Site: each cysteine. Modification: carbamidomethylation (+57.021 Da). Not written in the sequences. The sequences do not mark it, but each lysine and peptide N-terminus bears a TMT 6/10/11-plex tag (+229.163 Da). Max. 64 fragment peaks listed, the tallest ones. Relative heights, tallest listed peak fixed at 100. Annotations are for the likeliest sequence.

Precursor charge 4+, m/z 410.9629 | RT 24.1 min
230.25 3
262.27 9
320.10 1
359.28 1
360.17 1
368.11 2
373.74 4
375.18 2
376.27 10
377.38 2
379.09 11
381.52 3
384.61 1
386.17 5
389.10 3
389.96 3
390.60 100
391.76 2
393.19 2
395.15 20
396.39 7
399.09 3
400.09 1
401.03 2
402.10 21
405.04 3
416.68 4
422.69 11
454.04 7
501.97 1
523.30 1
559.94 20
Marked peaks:
376.27: y1 +K
262.27: y2^2 +M(ox)
559.94: b7^2
422.69: b8^3 +M(ox)
377.38: y1 isotope
Call: HHLCEPDM(ox)K (99%)
Mods: oxidation on M8
Molecular formula: C64[13C]8H115N17[15N]2O20S2
Monoisotopic mass: 1639.8216 Da
Explained intensity: 19%
Bonds covered: 2 of 8
Observed mass: 1639.822 Da

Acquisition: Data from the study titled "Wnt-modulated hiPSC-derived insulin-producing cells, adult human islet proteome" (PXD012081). The sample analysed here came from Homo sapiens. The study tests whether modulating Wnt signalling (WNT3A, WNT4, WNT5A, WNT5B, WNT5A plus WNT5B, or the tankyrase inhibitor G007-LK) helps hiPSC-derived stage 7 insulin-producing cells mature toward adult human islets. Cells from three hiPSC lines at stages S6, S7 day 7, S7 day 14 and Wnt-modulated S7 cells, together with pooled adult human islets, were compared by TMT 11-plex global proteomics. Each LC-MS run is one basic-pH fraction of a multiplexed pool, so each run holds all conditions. Recorded for this sample: run type: fraction series; material: hiPSC-derived pancreatic endocrine cells and adult pancreatic islets (mixed in TMT pool); extract: basic pH reversed-phase peptide fraction. Proteins were subjected to digestion with trypsin. The peptide ions were fragmented by CID; the mass spectrometer was Orbitrap Fusion. Expect fragment mass errors of up to 0.5 m/z.